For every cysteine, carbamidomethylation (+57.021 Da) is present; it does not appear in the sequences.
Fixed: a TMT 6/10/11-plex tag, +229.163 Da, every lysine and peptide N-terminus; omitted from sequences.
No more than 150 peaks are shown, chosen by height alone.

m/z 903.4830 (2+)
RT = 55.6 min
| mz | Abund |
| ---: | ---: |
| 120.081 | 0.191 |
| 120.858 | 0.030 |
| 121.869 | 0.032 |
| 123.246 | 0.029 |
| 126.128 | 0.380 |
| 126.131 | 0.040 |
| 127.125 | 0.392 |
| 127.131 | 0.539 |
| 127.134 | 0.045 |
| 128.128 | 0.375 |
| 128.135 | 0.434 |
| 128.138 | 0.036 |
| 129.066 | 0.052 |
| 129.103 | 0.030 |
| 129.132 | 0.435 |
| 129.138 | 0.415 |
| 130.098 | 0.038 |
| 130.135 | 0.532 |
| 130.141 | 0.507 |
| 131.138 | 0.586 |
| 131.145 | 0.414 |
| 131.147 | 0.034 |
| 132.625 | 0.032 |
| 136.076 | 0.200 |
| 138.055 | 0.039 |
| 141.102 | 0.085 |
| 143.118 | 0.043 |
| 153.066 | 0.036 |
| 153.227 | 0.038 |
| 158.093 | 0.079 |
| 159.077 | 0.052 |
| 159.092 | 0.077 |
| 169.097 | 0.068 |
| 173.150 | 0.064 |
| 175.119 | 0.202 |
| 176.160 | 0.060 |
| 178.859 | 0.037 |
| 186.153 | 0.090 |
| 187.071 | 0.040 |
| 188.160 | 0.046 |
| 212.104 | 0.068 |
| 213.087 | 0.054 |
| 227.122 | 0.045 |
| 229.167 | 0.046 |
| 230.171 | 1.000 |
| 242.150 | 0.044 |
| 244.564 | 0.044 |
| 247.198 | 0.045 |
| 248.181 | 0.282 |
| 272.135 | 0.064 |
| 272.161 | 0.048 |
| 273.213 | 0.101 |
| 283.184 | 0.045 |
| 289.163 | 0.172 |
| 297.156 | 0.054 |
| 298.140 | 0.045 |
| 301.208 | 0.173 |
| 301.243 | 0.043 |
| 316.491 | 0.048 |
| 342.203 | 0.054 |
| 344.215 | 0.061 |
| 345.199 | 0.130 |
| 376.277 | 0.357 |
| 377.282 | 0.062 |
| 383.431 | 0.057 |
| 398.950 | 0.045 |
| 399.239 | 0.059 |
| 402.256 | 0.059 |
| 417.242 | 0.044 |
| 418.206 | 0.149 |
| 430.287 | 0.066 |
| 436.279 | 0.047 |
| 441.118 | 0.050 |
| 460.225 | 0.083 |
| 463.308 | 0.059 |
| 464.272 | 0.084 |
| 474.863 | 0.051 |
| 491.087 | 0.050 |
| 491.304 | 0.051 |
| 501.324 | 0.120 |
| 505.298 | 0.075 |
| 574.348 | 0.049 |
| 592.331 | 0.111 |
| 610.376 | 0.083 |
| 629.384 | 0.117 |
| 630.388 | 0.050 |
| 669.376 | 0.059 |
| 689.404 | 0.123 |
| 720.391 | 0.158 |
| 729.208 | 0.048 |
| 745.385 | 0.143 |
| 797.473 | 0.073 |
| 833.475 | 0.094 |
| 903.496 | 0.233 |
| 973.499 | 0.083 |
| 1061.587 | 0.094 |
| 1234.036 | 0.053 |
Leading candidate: AYQQILDVLDENR 0.99
Elemental formula: C76[13C]4H129N20[15N]O26
Intensity explained: 65%
Precursor neutral mass: 1804.951 Da
Fragment matches: 126.128 is tag reporter, 126.131 is tag reporter, 127.125 is tag reporter, 127.131 is tag reporter, 127.134 is tag reporter, 128.128 is tag reporter, 128.135 is tag reporter, 128.138 is tag reporter, 129.132 is tag reporter, 129.138 is tag reporter, 130.135 is tag reporter, 130.141 is tag reporter, 131.138 is tag reporter, 131.145 is tag reporter, 131.147 is tag reporter, 136.076 is immonium Y, 158.093 is y1-17, 175.119 is y1, 230.171 is cleaved tag, 272.135 is y2-17, 273.213 is a1, 289.163 is y2, 301.208 is b1, 342.203 is int. ILD, 418.206 is y3, 436.279 is a2, 464.272 is b2, 592.331 is b3, 720.391 is b4, 745.385 is y6, 833.475 is b5, 973.499 is y8, 1061.587 is b7

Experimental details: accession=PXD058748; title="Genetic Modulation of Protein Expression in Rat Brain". Derived from Rattus norvegicus. The sample: material: whole brain. Peptides were generated by digestion with trypsin. The peptide ions were fragmented by HCD; the mass spectrometer was Orbitrap Fusion.